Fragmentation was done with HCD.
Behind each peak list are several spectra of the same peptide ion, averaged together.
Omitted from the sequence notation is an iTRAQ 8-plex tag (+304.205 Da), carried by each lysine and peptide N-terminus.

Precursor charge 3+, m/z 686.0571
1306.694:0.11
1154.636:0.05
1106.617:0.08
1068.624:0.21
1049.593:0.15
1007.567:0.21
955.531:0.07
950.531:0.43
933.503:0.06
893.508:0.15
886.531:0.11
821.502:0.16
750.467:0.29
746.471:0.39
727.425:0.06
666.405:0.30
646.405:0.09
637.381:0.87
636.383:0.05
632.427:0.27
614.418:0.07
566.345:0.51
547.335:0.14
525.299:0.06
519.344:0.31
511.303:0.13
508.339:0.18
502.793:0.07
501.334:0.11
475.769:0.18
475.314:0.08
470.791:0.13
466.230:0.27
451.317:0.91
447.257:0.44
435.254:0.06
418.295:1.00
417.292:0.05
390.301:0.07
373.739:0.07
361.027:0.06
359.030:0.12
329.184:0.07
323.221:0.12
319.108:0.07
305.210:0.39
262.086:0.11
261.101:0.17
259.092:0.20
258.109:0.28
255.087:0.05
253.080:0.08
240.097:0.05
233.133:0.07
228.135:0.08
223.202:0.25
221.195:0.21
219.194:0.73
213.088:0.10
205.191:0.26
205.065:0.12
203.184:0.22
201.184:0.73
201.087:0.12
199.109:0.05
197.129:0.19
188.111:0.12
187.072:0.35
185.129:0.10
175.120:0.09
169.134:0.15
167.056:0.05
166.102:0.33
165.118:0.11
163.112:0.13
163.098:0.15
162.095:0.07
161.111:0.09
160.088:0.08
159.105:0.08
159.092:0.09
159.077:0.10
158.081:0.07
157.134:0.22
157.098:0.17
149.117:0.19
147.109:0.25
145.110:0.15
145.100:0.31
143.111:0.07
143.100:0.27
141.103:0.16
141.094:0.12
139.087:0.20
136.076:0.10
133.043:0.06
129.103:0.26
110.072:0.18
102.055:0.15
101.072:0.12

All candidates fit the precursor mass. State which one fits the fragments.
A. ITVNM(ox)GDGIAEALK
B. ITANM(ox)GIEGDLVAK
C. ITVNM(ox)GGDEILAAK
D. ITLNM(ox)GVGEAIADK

D fits best.

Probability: 0.99
Fragment matches: 418.295 b1+; 451.317 y1+; 637.381 y3+; 566.345 y2+; 950.531 b6+; 305.210 tag ion; 746.471 b4+; 519.344 b2+; 750.467 y4+; 258.109 int GEA; 632.427 b3+; 1007.567 y7+; 821.502 y5+; 102.055 imm(E); 1049.593 b7+; 893.508 b5+; 501.334 b2-H2O+; 886.531 b6-CH4SO+; 1306.694 b10+; 1106.617 b8+; 390.301 a1+; 614.418 b3-H2O+; 319.108 int NM(ox)G; 329.184 int TLN; 933.503 b6-NH3+; 240.097 int GEA-H2O